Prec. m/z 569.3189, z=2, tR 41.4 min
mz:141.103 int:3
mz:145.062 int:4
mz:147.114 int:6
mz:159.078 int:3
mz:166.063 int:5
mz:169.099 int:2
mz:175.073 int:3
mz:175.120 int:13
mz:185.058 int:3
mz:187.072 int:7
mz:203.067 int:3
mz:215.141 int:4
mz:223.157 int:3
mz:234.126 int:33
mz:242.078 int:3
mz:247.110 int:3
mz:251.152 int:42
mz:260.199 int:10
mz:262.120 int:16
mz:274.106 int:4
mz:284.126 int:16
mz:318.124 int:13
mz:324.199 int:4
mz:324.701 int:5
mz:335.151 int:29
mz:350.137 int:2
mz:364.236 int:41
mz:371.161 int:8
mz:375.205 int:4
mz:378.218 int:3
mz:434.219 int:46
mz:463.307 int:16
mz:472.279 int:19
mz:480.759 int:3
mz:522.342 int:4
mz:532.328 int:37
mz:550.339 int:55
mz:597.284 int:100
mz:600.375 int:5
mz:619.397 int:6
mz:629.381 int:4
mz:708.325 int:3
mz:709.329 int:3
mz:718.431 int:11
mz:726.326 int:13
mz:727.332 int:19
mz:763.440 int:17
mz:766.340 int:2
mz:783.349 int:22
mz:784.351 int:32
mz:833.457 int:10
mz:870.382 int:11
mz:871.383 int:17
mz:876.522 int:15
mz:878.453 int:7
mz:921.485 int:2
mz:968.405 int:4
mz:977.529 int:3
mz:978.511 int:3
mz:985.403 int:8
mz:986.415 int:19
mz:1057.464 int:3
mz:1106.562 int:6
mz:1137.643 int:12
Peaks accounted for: 147.114: y1; 234.126: a2; 260.199: y2; 262.120: b2; 375.205: b3; 472.279: y4; 600.375: y5; 763.440: y6; 876.522: y7; 878.453: b7; 1137.643: precursor
First choice: (cam)-GFIYKPDLK (0.50)
Observed mass: 1136.623 Da

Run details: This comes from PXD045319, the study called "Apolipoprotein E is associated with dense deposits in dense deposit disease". Species of origin: Homo sapiens. Sample details: material: laser-microdissected glomeruli (FFPE kidney biopsy); clinical group: C3 glomerulonephritis. The protease used was trypsin.